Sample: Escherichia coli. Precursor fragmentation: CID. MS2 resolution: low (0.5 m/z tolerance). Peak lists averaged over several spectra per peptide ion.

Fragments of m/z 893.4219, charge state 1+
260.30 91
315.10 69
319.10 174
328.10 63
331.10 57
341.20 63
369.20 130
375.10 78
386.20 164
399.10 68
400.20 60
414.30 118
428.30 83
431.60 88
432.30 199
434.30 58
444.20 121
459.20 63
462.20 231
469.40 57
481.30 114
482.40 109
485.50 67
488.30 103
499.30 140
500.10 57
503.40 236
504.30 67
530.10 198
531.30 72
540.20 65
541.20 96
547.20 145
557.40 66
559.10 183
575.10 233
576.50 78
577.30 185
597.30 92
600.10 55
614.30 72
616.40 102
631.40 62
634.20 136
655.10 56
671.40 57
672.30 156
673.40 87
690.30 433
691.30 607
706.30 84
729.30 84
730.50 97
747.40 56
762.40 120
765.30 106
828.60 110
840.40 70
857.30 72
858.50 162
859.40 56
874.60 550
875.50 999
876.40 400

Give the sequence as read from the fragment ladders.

The 1+ precursor at m/z 893.4219 corresponds to a neutral mass of 892.415 Da.

The y series goes from the C-terminus, and its starting value is water plus a proton (19.018):
y ion 319.10: +300.08 = maybe H + Y, or N + W; order not shown
y ion 432.30: +113.20 = L/I
y ion 503.40: +71.10 = A
y ion 634.20: +130.80 = M
y ion 691.30: +57.10 = G
y ion 762.40: +71.10 = A
Last y -> MH+ (whole peptide): 131.02 = M

Here is the b series, read from the N-terminus and starting from a proton (1.007):
b ion 462.20: +461.19 = residues left unassigned
b ion 575.10: +112.90 = L/I
b ion 690.30: +115.20 = D
From the last b ion to the whole peptide (MH+ - H2O): 185.11 = maybe A + N, or G + K/Q; order not shown

Sequence with mass gaps: MAGMALD[185.11]. Mass does not tell L from I, so L stands for either.

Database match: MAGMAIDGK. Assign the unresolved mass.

185.11 = GK (calculated 185.116)
The peptide's calculated mass is 892.415 Da.

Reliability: very strong
Assignments:
319.10	y3
432.30	y4
503.40	y5
634.20	y6
691.30	y7
762.40	y8
462.20	b5
575.10	b6
690.30	b7
414.30	y4-H2O
616.40	y6-H2O
444.20	b5-H2O
672.30	b7-H2O
729.30	b8-H2O
547.20	a6
875.50	p-H2O
504.30	y5 iso1
673.40	b7-H2O iso1